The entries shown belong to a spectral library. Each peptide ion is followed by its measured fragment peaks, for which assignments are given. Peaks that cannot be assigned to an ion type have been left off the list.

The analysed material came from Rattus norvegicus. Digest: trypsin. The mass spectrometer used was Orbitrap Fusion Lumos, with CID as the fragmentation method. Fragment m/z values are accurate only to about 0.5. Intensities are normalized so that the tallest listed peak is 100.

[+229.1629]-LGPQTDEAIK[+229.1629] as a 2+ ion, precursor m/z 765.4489
315.3 / 17 "a1"
343.2 / 28 "b1"
376.3 / 46 "y1"
400.3 / 22 "b2"
489.3 / 10 "y2"
560.4 / 28 "y3"
597.4 / 5 "a4"
625.4 / 16 "b4"
671.5 / 12 "y4-H2O"
689.4 / 87 "y4"
726.3 / 9 "b5"
756.5 / 77 "precursor-H2O^2"
804.4 / 17 "y5"
841.4 / 91 "b6"
842.5 / 5 "b6+i"
905.5 / 19 "y6"
970.5 / 34 "b7"
1041.6 / 24 "b8"
1130.6 / 46 "y8"
1154.6 / 44 "b9"
1187.6 / 100 "y9"
How sure: 99%

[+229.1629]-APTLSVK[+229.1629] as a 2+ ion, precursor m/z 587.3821
273.2 / 14 "a1"
301.2 / 38 "b1"
376.3 / 19 "y1"
475.4 / 8 "y2"
499.3 / 3 "b3"
544.4 / 2 "y3-H2O"
562.3 / 14 "y3"
578.4 / 23 "precursor-H2O^2"
612.3 / 5 "b4"
675.5 / 6 "y4"
699.4 / 7 "b5"
776.4 / 2 "y5"
780.5 / 4 "b6-H2O"
798.4 / 8 "b6"
799.4 / 2 "b6+i"
855.6 / 3 "y6-H2O"
873.6 / 100 "y6"
874.5 / 3 "y6+i"
How sure: 99%

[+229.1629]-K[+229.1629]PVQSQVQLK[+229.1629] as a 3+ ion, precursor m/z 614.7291
376.3 / 34 "y1"
377.2 / 2 "y1+i"
392.3 / 7 "b3^2"
456.4 / 21 "b4^2"
489.4 / 26 "y2"
490.5 / 3 "y2+i"
499.8 / 12 "b5^2"
554.9 / 15 "b6-H2O^2"
559.5 / 3 "a1"
563.9 / 100 "b6^2"
587.4 / 20 "b1"
588.4 / 2 "b1+i"
599.4 / 19 "y3-H2O"
609.1 / 52 "precursor-H2O^3"
628.6 / 3 "y9^2"
677.4 / 37 "b8^2"
716.4 / 22 "y4"
717.4 / 6 "y4+i"
734.1 / 13 "b9^2"
783.5 / 3 "b3"
911.5 / 5 "b4"
931.5 / 8 "y6"
932.6 / 2 "y6+i"
998.6 / 3 "b5"
1059.6 / 3 "y7"
1126.7 / 3 "b6"
1225.7 / 2 "b7"
1226.9 / 2 "b7+i"
1255.8 / 7 "y9"
1256.8 / 3 "y9+i"
How sure: 99%

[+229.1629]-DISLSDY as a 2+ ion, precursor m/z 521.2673
165.0 / 4 "y1-NH3"
182.1 / 24 "y1"
279.1 / 2 "y2-H2O"
297.1 / 24 "y2"
366.1 / 4 "y3-H2O"
384.1 / 20 "y3"
458.2 / 5 "b2"
497.2 / 5 "y4"
512.2 / 50 "precursor-H2O^2"
545.3 / 9 "b3"
584.3 / 4 "y5"
658.4 / 42 "b4"
659.4 / 1 "b4+i"
745.4 / 42 "b5"
746.3 / 1 "b5+i"
842.5 / 2 "b6-H2O"
860.4 / 100 "b6"
How sure: 99%